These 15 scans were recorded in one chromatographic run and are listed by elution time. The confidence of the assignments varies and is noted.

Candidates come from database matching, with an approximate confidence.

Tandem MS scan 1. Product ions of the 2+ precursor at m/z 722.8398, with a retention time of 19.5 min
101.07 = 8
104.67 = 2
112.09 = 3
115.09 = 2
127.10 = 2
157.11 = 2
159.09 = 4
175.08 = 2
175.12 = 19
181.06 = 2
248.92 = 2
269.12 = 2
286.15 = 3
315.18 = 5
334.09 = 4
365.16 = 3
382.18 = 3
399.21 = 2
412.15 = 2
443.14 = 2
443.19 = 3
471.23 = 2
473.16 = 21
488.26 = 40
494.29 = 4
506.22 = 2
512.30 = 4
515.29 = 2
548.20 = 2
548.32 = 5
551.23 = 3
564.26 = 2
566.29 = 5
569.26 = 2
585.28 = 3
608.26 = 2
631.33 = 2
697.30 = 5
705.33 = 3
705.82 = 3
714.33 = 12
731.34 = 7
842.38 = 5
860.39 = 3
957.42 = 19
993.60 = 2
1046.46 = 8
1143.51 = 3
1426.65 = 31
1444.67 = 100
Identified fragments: a1+ 101.07; immonium R-NH3 112.09; y1-H2O+ 157.11; immonium W 159.09; y1+ 175.12; y2-NH3+ 286.15; b3-NH3+ 382.18; b3+ 399.21; y4-NH3+ 471.23; y4+ 488.26; y5-H2O+ 585.28; b5-NH3+ 697.30; b5+ 714.33; y6+ 731.34; b6+ 842.38; y7+ 860.39; b7+ 957.42; y8+ 1046.46; p+ 1444.67
Top candidate: QNRWEQDGQQR
Chance of being right: 99%
Alternatives: none
Elemental formula: C58H89N23O21
Theoretical neutral mass: 1443.6603 Da
Share of listed intensity explained: 65%
Backbone bonds with an ion: 6 of 10
Observed mass: 1443.665 Da

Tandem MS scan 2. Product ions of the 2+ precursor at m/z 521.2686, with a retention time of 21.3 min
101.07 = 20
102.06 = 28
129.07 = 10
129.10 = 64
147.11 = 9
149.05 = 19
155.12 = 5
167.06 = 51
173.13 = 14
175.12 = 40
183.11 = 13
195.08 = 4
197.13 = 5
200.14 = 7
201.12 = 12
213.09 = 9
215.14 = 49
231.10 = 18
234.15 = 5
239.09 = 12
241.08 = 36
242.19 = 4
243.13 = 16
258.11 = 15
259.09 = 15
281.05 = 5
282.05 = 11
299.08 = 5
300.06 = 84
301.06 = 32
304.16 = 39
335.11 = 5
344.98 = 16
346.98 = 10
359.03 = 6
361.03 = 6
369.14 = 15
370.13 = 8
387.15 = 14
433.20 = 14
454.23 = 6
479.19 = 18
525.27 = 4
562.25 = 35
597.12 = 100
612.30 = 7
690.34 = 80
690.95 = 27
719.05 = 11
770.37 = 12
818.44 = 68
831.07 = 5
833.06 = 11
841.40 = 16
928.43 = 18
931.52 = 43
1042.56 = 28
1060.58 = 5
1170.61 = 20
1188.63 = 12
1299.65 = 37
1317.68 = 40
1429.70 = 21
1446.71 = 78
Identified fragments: y1-H2O+ 129.10; y1+ 147.11; a2+ 173.13; b2-H2O+ 183.11; b2+ 201.12; y2+ 234.15; y4+ 454.23; y5+ 525.27; y6+ 612.30; y8+ 770.37; y9+ 841.40; y10+ 928.43
Top candidate: LSAGTSAGYSK
Chance of being right: 90%
Alternatives: none
Elemental formula: C44H72N12O17
Theoretical neutral mass: 1040.5138 Da
Share of listed intensity explained: 12%
Backbone bonds with an ion: 8 of 10
Observed mass: 1040.523 Da
Likely also present: IEEEQLKKEEER [z=3] - y1+ 175.12; b2+ 243.13; y2+ 304.16; y3+ 433.20; y4+ 562.25; y5+ 690.34; y6+ 818.44; y7+ 931.52; y9+ 1188.63; y11+ 1446.71

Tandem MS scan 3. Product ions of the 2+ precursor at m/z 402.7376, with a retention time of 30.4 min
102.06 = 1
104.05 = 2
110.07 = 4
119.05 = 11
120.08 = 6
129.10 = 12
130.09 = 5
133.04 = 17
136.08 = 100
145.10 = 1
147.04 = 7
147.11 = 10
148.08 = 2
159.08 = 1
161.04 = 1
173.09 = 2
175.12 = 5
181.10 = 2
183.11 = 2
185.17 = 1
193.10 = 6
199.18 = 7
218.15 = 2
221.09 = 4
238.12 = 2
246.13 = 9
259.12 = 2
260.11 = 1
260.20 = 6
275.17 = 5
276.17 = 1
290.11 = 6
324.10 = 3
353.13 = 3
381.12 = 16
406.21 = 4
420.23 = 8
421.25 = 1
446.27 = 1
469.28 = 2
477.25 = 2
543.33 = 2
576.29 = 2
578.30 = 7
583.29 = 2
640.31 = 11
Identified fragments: immonium M 104.05; y1-H2O+ 129.10; y1-NH3+ 130.09; y1+ 147.11; a2+ 199.18; y2+ 218.15; y3+ 275.17; y4+ 406.21; y5+ 477.25; y6+ 578.30
Top candidate: LLTAMGAK
Chance of being right: 90%
Alternatives: none
Elemental formula: C35H65N9O10S
Theoretical neutral mass: 803.4575 Da
Share of listed intensity explained: 18%
Backbone bonds with an ion: 6 of 7
Observed mass: 803.461 Da

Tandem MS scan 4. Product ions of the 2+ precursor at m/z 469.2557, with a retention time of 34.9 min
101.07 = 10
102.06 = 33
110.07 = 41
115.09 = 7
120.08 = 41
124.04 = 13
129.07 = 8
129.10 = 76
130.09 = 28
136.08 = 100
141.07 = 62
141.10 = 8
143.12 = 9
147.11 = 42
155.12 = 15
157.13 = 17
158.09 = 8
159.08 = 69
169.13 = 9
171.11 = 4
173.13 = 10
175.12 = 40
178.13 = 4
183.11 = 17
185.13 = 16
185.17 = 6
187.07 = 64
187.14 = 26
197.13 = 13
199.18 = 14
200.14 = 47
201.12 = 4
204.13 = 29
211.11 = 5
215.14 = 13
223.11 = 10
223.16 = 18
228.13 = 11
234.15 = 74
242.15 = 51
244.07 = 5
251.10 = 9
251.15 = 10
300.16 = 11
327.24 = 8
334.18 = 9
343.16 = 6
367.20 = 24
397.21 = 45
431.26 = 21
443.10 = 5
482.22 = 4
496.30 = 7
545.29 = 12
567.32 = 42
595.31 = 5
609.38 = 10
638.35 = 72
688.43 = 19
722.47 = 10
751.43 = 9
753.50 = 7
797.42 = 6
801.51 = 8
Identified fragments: immonium E 102.06; y1-H2O+ 129.10; y1-NH3+ 130.09; immonium Y 136.08; y1+ 147.11; a2+ 159.08; b2+ 187.07; y2+ 234.15; int IAG 242.15; b3+ 300.16; int GLY 334.18; y3+ 397.21; y5+ 567.32; y6+ 638.35; y7+ 751.43
Top candidate: GEIAGLYSK
Chance of being right: 99%
Alternatives: none
Elemental formula: C42H68N10O14
Theoretical neutral mass: 936.4916 Da
Share of listed intensity explained: 51%
Backbone bonds with an ion: 6 of 8
Observed mass: 936.497 Da

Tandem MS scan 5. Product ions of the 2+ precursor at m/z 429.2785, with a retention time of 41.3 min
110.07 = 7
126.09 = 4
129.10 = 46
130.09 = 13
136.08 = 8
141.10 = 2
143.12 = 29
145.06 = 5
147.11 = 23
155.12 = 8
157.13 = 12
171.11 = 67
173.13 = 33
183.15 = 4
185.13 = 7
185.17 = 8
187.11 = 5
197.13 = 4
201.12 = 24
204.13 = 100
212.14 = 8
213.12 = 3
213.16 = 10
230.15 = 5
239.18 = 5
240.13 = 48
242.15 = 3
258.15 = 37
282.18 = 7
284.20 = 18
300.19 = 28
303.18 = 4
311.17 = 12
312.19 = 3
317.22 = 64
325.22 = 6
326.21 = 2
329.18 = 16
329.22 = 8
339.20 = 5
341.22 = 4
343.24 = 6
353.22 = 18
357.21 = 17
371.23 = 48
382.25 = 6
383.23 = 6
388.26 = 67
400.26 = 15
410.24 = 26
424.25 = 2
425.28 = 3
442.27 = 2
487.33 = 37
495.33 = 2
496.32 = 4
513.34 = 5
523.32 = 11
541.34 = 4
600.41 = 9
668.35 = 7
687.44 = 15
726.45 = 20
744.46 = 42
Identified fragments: y1-H2O+ 129.10; y1-NH3+ 130.09; a2+ 143.12; int GS 145.06; y1+ 147.11; int AI-CO 157.13; b2+ 171.11; int SL-CO 173.13; int AI 185.13; int LV-CO 185.17; y2-NH3+ 187.11; int SL 201.12; y2+ 204.13; int LV 213.16; a3+ 230.15; b3-H2O+ 240.13; int AIG 242.15; b3+ 258.15; int LVA 284.20; y3-NH3+ 300.19; y3+ 317.22; int VAIG 341.22; a4+ 343.24; b4-H2O+ 353.22; int GSLV 357.21; b4+ 371.23; y4+ 388.26; y5+ 487.33; a6+ 513.34; b6-H2O+ 523.32; b6+ 541.34; y6+ 600.41; y7+ 687.44; y8-H2O+ 726.45; y8+ 744.46
Top candidate: LGSLVAIGK
Chance of being right: 99%
Alternatives: none
Elemental formula: C39H72N10O11
Theoretical neutral mass: 856.5382 Da
Share of listed intensity explained: 82%
Backbone bonds with an ion: 8 of 8
Observed mass: 856.542 Da

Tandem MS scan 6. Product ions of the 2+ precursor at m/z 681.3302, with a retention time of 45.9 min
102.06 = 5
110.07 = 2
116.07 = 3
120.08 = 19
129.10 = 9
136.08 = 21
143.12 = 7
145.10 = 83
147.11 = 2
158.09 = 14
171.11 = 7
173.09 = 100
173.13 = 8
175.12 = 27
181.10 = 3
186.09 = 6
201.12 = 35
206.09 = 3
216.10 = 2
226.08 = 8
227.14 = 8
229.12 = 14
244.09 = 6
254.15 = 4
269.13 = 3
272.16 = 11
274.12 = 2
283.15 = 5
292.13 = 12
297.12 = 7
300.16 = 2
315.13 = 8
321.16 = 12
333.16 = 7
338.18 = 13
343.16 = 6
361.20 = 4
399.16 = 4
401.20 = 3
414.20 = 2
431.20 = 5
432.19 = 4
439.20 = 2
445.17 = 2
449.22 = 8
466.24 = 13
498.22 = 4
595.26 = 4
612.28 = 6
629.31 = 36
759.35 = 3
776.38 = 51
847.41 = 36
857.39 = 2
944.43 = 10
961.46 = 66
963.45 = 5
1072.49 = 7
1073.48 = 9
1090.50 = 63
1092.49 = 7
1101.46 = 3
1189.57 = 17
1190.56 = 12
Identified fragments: immonium E 102.06; immonium F 120.08; immonium Y 136.08; int AV-CO 143.12; a2+ 145.10; y1-NH3+ 158.09; int AV 171.11; b2+ 173.09; y1+ 175.12; int NA 186.09; int VE-CO 201.12; int EN-CO 216.10; int EN-H2O 226.08; int VE 229.12; int EN 244.09; b3-H2O+ 254.15; b3+ 272.16; int YQ 292.13; int ENA-H2O 297.12; int AVE 300.16; int ENA 315.13; y2-NH3+ 321.16; int NAF 333.16; y2+ 338.18; int VEN 343.16; b4+ 401.20; int AVEN 414.20; int FYQ 439.20; y3-NH3+ 449.22; y3+ 466.24; b5-NH3+ 498.22; y4-NH3+ 612.28; y4+ 629.31; y5-NH3+ 759.35; y5+ 776.38; y6+ 847.41; y7-NH3+ 944.43; y7+ 961.46; y8-H2O+ 1072.49; y8-NH3+ 1073.48; y8+ 1090.50; y9+ 1189.57
Top candidate: TAVENAFYQYR
Chance of being right: 99%
Alternatives: none
Elemental formula: C62H88N16O19
Theoretical neutral mass: 1360.6412 Da
Share of listed intensity explained: 89%
Backbone bonds with an ion: 9 of 10
Observed mass: 1360.646 Da

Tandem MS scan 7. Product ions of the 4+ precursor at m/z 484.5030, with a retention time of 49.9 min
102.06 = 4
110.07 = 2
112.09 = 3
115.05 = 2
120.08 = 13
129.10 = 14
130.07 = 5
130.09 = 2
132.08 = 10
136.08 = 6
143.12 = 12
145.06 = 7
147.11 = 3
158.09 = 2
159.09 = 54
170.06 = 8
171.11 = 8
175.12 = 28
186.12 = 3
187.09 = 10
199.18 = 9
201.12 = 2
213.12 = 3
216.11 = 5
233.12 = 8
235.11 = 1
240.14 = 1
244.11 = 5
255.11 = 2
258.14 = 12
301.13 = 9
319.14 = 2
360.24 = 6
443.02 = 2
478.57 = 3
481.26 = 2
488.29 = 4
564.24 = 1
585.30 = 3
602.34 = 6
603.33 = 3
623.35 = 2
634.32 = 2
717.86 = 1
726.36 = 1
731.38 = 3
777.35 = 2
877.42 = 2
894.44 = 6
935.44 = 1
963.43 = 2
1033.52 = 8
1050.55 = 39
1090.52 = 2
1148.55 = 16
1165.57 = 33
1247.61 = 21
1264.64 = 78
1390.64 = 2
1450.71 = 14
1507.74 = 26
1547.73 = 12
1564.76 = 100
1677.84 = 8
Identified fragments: immonium E 102.06; immonium R-NH3 112.09; int GG 115.05; immonium Y 136.08; int GL-CO 143.12; b2+ 145.06; y1-NH3+ 158.09; immonium W 159.09; int GL 171.11; y1+ 175.12; int GK 186.12; int GW-CO 216.11; b3-H2O+ 240.14; int GW 244.11; b3+ 258.14; int GGW 301.13; y3+ 360.24; y4+ 488.29; int DRYE 564.24; y5-NH3+ 585.30; y5+ 602.34; y6+ 731.38; y7-NH3+ 877.42; y7+ 894.44; y8-NH3+ 1033.52; y8+ 1050.55; y9-NH3+ 1148.55; y9+ 1165.57; y10-NH3+ 1247.61; y10+ 1264.64; y11+ 1450.71; y12+ 1507.74; y13-NH3+ 1547.73; y13+ 1564.76; y14+ 1677.84
Top candidate: SGLLGGWVDRYENQGKR
Chance of being right: 99%
Alternatives: none
Elemental formula: C84H131N27O26
Theoretical neutral mass: 1933.9759 Da
Share of listed intensity explained: 82%
Backbone bonds with an ion: 14 of 16
Observed mass: 1933.983 Da

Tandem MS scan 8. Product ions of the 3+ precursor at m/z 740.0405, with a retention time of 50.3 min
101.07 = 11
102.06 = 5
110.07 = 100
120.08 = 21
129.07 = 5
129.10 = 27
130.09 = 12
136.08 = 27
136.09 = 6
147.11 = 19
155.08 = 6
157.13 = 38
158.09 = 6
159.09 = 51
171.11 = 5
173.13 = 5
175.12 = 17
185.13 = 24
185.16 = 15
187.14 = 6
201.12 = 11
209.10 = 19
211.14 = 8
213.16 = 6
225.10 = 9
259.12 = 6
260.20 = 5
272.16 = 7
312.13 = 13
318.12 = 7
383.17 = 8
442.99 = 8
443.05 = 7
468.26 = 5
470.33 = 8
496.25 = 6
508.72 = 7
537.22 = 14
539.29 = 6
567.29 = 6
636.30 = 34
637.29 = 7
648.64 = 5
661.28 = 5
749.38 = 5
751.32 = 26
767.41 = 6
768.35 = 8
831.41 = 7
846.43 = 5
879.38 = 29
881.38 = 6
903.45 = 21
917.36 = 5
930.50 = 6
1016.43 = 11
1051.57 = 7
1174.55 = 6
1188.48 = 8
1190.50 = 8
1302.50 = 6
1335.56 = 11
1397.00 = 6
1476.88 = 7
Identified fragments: immonium E 102.06; y1-H2O+ 129.10; y1-NH3+ 130.09; immonium Y 136.08; y1+ 147.11; immonium W 159.09; y3++ 187.14; y2+ 260.20; y4+ 470.33; b12-NH3++ 636.30; b7+ 846.43; b8+ 903.45; y8+ 930.50; b11+ 1174.55
Top candidate: TRYPWAAGAEANPDM[+15.9949]TPIIK
Chance of being right: 90%
Alternatives: none
Elemental formula: C99H152N26O30S
Theoretical neutral mass: 2217.0888 Da
Share of listed intensity explained: 28%
Backbone bonds with an ion: 8 of 19
Observed mass: 2217.100 Da
Likely also present: ALSSHALSIFGDHQDVMAC[+57.0215]R [z=3] - y1+ 175.12; b2+ 185.13; b3+ 272.16; b5+ 496.25; y4+ 537.22; b6+ 567.29; y6+ 751.32; y7+ 879.38; y10+ 1188.48; y11+ 1335.56

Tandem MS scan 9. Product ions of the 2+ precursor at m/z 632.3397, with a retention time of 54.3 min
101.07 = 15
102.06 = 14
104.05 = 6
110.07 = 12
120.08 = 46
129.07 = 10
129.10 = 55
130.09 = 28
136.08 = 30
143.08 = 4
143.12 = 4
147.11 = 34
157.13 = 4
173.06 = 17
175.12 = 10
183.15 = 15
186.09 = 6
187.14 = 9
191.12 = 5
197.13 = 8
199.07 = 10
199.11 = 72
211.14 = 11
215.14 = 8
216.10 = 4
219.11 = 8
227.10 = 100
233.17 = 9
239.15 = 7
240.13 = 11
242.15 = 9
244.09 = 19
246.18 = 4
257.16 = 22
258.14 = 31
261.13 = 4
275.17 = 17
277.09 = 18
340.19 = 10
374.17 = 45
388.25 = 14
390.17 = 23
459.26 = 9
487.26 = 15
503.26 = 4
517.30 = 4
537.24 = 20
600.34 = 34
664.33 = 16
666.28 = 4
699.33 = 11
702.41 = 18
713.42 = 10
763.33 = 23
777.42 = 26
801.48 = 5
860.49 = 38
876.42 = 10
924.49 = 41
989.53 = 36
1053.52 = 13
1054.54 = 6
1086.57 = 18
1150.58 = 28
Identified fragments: immonium Q 101.07; immonium E 102.06; immonium M 104.05; immonium F 120.08; y1-H2O+ 129.10; y1-NH3+ 130.09; y1+ 147.11; a2+ 183.15; b2+ 211.14; y2-H2O+ 257.16; y2-NH3+ 258.14; y2+ 275.17; b3+ 340.19; int PEF 374.17; y3+ 388.25; int IM[+15.9949]E 390.17; a4+ 459.26; b4+ 487.26; int IM[+15.9949]EI 503.26; y4+ 517.30; int EFIM[+15.9949] 537.24; b5+ 600.34; y5+ 664.33; y6-CH4SO+ 713.42; int PEFIM[+15.9949]E 763.33; y6+ 777.42; y7-CH4SO+ 860.49; b7+ 876.42; y7+ 924.49; y8-CH4SO+ 989.53; y8+ 1053.52; y9+ 1150.58
Top candidate: IPEFIM[+15.9949]EIQK
Chance of being right: 99%
Alternatives: none
Elemental formula: C58H94N12O17S
Theoretical neutral mass: 1262.6581 Da
Share of listed intensity explained: 61%
Backbone bonds with an ion: 9 of 9
Observed mass: 1262.665 Da

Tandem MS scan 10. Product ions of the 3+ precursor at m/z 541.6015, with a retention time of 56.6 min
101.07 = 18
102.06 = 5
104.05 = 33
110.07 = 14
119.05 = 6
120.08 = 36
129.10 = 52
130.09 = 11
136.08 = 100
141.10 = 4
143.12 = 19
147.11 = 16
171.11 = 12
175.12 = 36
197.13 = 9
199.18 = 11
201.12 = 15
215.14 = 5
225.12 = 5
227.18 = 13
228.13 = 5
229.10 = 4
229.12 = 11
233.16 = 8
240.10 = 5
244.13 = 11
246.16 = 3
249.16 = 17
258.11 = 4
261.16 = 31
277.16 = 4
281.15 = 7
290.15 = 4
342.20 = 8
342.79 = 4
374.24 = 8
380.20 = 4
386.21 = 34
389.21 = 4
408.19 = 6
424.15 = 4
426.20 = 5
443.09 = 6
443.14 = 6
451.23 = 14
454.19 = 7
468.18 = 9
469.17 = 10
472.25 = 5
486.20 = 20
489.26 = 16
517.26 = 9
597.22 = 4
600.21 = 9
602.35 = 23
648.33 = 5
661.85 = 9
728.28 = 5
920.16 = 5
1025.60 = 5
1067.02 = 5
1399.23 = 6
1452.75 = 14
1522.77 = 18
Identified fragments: a1+ 101.07; immonium E 102.06; immonium M 104.05; y1-H2O+ 129.10; y1-NH3+ 130.09; immonium Y 136.08; y1+ 147.11; int IL-CO 199.18; int LD-CO 201.12; int IL 227.18; int LN 228.13; int LD 229.12; b2-H2O+ 240.10; y2-NH3+ 244.13; int YI-CO 249.16; b2+ 258.11; y2+ 261.16; int YI 277.16; int ILD 342.20; y3+ 374.24; b4-H2O+ 468.18; b4-NH3+ 469.17; y4-NH3+ 472.25; b4+ 486.20; y4+ 489.26; b5-NH3+ 600.21; y5+ 602.35
Top candidate: QENNMQYILDLNK
Chance of being right: 99%
Alternatives: none
Elemental formula: C69H111N19O24S
Theoretical neutral mass: 1621.7770 Da
Share of listed intensity explained: 57%
Backbone bonds with an ion: 7 of 12
Observed mass: 1621.783 Da

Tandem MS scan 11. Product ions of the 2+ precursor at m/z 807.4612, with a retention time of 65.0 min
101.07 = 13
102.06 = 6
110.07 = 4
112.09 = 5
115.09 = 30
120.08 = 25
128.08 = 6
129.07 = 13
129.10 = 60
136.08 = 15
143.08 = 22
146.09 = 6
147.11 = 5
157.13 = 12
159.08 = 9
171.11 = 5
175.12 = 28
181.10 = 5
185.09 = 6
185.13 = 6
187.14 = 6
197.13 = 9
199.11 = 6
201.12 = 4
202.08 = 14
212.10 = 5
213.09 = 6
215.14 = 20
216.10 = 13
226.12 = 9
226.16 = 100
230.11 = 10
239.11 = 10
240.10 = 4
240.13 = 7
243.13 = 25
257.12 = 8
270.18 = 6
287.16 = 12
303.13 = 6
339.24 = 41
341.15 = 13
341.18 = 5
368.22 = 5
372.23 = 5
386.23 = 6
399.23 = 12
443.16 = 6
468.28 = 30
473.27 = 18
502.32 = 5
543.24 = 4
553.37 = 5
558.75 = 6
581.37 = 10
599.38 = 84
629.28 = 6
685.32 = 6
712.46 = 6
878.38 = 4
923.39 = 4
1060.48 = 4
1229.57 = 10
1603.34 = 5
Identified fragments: immonium E 102.06; a2+ 115.09; b2+ 143.08; b3-H2O+ 212.10; b3+ 230.11; y2-H2O+ 243.13; int SNT 303.13; int LPK 339.24; int PKLE 468.28; y4+ 502.32; y5-H2O+ 581.37; y5+ 599.38; b8-NH3+ 685.32; y6+ 712.46
Top candidate: AASNTGSLVTLPKLEI
Chance of being right: 90%
Alternatives: none
Elemental formula: C71H124N18O24
Theoretical neutral mass: 1612.9036 Da
Share of listed intensity explained: 33%
Backbone bonds with an ion: 5 of 15
Observed mass: 1612.908 Da

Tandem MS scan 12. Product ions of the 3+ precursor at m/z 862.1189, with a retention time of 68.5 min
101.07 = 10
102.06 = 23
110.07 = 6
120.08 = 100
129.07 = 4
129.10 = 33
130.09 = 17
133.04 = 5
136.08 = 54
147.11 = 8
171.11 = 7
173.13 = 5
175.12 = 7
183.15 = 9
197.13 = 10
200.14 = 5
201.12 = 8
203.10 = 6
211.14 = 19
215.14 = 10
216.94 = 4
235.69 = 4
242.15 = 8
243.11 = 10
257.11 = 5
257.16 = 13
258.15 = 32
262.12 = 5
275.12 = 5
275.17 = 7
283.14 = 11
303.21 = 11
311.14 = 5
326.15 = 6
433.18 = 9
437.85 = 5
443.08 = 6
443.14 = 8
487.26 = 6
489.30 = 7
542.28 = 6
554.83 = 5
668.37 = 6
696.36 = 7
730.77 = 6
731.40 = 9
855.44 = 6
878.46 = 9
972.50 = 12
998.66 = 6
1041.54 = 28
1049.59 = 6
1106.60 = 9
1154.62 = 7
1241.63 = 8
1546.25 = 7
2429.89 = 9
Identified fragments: immonium Q 101.07; immonium E 102.06; immonium F 120.08; y1-H2O+ 129.10; y1-NH3+ 130.09; immonium Y 136.08; y1+ 147.11; int LS-CO 173.13; a2+ 183.15; int PV 197.13; int LS 201.12; b2+ 211.14; int TI 215.14; int IQ 242.15; int NQ 243.11; y2-H2O+ 257.16; y2-NH3+ 258.15; int FN 262.12; y2+ 275.17; int YF-CO 283.14; int YF 311.14; y4+ 489.30; b10-H2O++ 542.28; y6+ 731.40; y8+ 1041.54; y9+ 1154.62
Top candidate: LPVKGNDEFTELSIYFNQTIQK
Chance of being right: 90%
Alternatives: none
Elemental formula: C118H182N28O37
Theoretical neutral mass: 2583.3221 Da
Share of listed intensity explained: 69%
Backbone bonds with an ion: 7 of 21
Observed mass: 2583.335 Da

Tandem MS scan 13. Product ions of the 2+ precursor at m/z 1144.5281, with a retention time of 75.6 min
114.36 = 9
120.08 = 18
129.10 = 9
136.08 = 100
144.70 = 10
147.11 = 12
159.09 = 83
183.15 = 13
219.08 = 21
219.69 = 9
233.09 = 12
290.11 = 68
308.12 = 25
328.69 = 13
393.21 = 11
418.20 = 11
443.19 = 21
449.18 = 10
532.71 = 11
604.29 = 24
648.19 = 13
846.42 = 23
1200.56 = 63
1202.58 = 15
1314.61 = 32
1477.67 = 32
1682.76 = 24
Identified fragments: immonium F 120.08; immonium Y 136.08; immonium W 159.09; b2-H2O+ 233.09; b3-H2O+ 290.11; b3+ 308.12; y3+ 418.20; y4+ 604.29; y6+ 846.42; y9+ 1200.56; y10+ 1314.61; y11+ 1477.67
Top candidate: YSGLWGFYNPEQLEWNRE
Chance of being right: 90%
Alternatives: none
Elemental formula: C107H142N26O31
Theoretical neutral mass: 2287.0334 Da
Share of listed intensity explained: 71%
Backbone bonds with an ion: 7 of 17
Observed mass: 2287.042 Da

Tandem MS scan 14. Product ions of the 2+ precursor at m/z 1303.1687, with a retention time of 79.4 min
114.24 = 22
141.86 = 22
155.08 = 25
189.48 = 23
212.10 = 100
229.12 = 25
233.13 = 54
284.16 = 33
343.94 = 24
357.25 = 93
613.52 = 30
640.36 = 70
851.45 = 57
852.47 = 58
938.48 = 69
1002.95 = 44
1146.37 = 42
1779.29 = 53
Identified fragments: int GP 155.08; b2-H2O+ 212.10; y3+ 357.25; y6+ 640.36; y8+ 851.45; y9+ 938.48
Top candidate: QTVGPYGFDSIEFLISPNPGEPLK
Chance of being right: 60%
Alternatives: none
Observed mass: 2604.323 Da

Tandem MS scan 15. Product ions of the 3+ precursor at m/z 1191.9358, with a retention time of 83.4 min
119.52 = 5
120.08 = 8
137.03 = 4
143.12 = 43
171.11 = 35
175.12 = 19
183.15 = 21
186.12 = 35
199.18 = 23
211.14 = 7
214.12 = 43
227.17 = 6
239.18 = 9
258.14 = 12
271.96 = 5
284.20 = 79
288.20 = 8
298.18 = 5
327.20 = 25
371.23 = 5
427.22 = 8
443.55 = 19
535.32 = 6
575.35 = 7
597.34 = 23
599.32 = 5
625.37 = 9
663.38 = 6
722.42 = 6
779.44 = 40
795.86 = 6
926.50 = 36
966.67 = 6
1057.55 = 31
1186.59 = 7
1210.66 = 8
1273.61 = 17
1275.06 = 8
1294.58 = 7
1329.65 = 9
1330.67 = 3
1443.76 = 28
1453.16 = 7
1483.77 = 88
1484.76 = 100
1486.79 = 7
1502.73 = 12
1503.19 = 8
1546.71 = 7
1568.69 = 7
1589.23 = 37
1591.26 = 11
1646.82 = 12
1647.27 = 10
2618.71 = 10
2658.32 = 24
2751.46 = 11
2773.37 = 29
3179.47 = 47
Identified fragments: immonium F 120.08; a2+ 143.12; b2+ 171.11; y1+ 175.12; int PL-CO 183.15; int II-CO 199.18; int PL 211.14; int II 227.17; b3+ 284.20; y2+ 288.20; int PLS 298.18; int PLSE 427.22; y5+ 575.35; y6+ 722.42; y7+ 779.44; y8+ 926.50; y9+ 1057.55; y10+ 1186.59; y11+ 1273.61; y23++ 1329.65; y13+ 1483.77; y13+ 13C 1484.76; y28++ 1589.23; y23+ 2658.32; y24+ 2773.37
Top candidate: GIIISSTEDEQFTRVDAEVPLSEMFGFSTVLR
Chance of being right: 90%
Alternatives: none
Elemental formula: C158H249N39O53S
Theoretical neutral mass: 3572.7709 Da
Share of listed intensity explained: 62%
Backbone bonds with an ion: 15 of 31
Observed mass: 3572.786 Da
Likely also present: NVLANIDAEPQVDEVLQLFQK [z=2] - b2+ 214.12; b3+ 327.20; y4+ 535.32; b6+ 625.37; y5+ 663.38

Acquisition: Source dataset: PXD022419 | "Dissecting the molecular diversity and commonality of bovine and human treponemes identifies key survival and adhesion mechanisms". Recorded for this sample: material: cell pellet. The protease used was trypsin. The data come from Q Exactive.